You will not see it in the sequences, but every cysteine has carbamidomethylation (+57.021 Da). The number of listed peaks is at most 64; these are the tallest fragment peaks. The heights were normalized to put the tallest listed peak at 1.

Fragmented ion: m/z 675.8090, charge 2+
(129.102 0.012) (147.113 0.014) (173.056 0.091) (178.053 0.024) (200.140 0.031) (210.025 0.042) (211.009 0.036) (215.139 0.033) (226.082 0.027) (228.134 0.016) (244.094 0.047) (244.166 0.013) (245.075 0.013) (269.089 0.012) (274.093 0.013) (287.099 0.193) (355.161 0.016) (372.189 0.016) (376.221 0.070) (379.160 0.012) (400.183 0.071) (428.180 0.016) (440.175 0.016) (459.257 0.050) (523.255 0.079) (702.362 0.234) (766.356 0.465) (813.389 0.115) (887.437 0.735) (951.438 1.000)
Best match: [Carbamyl]-ENLGQGWM[Oxidation]TQK
Match probability: 90%
Modified residues: carbamylation on the N-terminus and oxidation on M8; Chemical formula: C56H87N17O20S; Calculated mass: 1349.6034 Da; Error: +0.0 ppm; Cleavages seen: 7 of 10; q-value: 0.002; Source protein: Epoxide hydrolase 1 (EPHX1, P07099); Protein positions: 376-386; Species: Homo sapiens; Precursor neutral mass: 1349.603 Da
Assigned peaks: 129.102 = y1-H2O; 147.113 = y1; 173.056 = b1; 200.140 = internal NL-CO; 228.134 = internal NL; 269.089 = b2-H2O; 287.099 = b2; 372.189 = a3; 376.221 = y3; 400.183 = b3; 440.175 = b4-NH3; 459.257 = y4-CH4SO; 523.255 = y4; 702.362 = y6-CH4SO; 766.356 = y6; 887.437 = y8-CH4SO; 951.438 = y8

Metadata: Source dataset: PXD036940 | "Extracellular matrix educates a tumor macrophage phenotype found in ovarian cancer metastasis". The specimen is from Homo sapiens. Experimental condition: clinical group: ovarian cancer metastasis; extract: ECM enrichment, urea solubilization, trypsin digest. The proteins had been digested by trypsin. The instrument used was Q Exactive.